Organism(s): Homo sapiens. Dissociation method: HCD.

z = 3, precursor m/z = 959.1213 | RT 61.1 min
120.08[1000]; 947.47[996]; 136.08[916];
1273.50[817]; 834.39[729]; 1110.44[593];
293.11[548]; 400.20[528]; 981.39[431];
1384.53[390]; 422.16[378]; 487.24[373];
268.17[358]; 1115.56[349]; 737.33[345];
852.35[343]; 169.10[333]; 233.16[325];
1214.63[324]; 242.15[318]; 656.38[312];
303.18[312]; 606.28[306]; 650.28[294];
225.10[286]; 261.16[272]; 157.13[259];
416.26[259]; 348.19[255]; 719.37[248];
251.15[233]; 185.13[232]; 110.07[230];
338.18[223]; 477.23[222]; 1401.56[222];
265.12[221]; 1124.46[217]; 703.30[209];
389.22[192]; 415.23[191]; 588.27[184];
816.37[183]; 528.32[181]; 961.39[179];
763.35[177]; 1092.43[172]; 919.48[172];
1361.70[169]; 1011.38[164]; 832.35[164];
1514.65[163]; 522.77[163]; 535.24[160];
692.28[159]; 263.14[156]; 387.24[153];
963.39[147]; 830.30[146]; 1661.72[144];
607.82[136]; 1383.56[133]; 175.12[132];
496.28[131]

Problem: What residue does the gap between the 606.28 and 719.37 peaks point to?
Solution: Gap 113.09: leucine or isoleucine (L/I), residue mass 113.08.

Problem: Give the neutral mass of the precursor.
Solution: Applying (m/z − 1.00728) × 3 yields 2874.342 Da.

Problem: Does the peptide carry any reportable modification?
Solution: No, nothing to report.

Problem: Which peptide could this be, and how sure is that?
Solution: ALYEELDLPAVFLQYEEDSYSHIM [99%]

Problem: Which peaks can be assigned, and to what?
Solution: [(110.07, "imm. H"), (120.08, "imm. F"), (136.08, "imm. Y"), (157.13, "a2+"), (169.10, "internal-PA"), (185.13, "b2+"), (225.10, "internal-SH"), (233.16, "internal-FL-CO"), (242.15, "internal-LQ"), (251.15, "internal-HI"), (261.16, "internal-FL"), (263.14, "y2+"), (265.12, "internal-YE-CO"), (268.17, "internal-PAV"), (293.11, "internal-YE"), (338.18, "internal-SHI"), (348.19, "b3+"), (389.22, "internal-FLQ"), (400.20, "y3+"), (415.23, "internal-PAVF"), (422.16, "internal-YEE"), (477.23, "b4+"), (487.24, "y4+"), (528.32, "internal-PAVFL"), (535.24, "internal-LYEE"), (588.27, "b5-H2O+"), (606.28, "b5+"), (656.38, "internal-PAVFLQ"), (692.28, "y11-H2O++"), (719.37, "b6+"), (737.33, "y6+"), (816.37, "b7-H2O+"), (834.39, "b7+"), (852.35, "y7+"), (919.48, "a8+"), (947.47, "b8+"), (963.39, "y8-H2O+"), (981.39, "y8+"), (1092.43, "y9-H2O+"), (1110.44, "y9+"), (1115.56, "b10+"), (1214.63, "b11+"), (1273.50, "y10+"), (1361.70, "b12+"), (1383.56, "y11-H2O+"), (1384.53, "y11-NH3+"), (1401.56, "y11+"), (1514.65, "y12+"), (1661.72, "y13+")]